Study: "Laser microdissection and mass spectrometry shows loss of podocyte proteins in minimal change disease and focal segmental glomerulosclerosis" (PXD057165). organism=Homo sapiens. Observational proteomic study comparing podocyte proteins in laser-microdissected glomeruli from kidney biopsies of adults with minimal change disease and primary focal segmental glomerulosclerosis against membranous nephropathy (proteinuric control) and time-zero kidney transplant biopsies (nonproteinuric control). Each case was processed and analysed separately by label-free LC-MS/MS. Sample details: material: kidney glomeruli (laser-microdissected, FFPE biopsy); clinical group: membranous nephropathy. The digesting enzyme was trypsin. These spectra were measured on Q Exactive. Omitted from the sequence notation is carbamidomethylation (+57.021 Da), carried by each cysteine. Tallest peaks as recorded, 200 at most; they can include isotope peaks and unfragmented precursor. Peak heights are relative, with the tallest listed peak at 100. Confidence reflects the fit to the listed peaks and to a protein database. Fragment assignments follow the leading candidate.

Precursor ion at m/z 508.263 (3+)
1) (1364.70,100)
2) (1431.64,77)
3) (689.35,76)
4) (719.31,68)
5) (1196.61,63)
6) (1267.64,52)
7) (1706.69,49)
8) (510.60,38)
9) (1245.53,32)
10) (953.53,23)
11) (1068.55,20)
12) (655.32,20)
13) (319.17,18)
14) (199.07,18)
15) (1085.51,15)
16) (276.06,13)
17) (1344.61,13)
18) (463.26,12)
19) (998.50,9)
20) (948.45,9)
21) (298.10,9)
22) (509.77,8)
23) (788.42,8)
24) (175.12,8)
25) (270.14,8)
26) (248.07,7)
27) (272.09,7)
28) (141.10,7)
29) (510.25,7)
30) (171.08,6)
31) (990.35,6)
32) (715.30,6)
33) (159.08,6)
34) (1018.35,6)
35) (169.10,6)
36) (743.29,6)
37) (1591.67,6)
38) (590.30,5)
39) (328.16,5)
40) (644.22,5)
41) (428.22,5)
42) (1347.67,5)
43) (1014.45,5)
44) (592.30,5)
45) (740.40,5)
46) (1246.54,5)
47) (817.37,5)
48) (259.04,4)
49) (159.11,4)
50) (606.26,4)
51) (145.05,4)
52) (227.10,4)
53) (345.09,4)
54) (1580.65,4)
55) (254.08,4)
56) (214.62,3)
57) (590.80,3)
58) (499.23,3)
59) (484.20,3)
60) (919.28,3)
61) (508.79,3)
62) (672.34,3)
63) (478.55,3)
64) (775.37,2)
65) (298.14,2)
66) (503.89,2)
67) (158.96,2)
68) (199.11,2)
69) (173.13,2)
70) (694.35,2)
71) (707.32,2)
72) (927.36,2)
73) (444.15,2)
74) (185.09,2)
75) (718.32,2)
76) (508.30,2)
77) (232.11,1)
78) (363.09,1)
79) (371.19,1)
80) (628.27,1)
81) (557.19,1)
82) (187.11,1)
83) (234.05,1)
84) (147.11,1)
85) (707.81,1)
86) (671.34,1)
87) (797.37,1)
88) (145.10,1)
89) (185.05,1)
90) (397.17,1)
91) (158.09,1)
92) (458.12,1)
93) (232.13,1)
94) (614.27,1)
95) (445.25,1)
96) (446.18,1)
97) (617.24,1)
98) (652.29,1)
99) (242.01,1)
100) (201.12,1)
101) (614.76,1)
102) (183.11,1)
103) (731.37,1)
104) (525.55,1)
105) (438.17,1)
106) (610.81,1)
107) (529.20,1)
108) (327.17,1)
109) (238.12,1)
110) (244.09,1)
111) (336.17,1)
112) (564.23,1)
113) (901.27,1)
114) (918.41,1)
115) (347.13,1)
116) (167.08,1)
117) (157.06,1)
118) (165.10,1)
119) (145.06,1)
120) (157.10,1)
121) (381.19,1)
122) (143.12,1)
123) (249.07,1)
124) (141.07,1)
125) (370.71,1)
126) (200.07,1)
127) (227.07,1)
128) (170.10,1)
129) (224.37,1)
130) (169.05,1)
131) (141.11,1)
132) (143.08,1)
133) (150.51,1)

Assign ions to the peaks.
175.12 (y1), 740.40 (y7), 370.71 (y7^2+), 953.53 (y9), 1068.55 (y10), 1196.61 (y11), 1267.64 (y12), 1364.70 (y13), 159.08 (b2), 327.17 (b4), 158.09 (y1-17), 590.30 (y11-17^2+), 1347.67 (y13-17), 141.07 (b2-18), 238.12 (b3-18)

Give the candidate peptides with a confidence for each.
#1 ASPAQDGRPPQTAAR	0.95

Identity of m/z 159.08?
m/z 159.08 represents b2, namely the first 2 residues (AS), charge 1+.

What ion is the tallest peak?
m/z 1364.70 is labelled y13, which refers to the last 13 residues (PAQDGRPPQTAAR), charge 1+.

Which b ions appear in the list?
b2 and b4.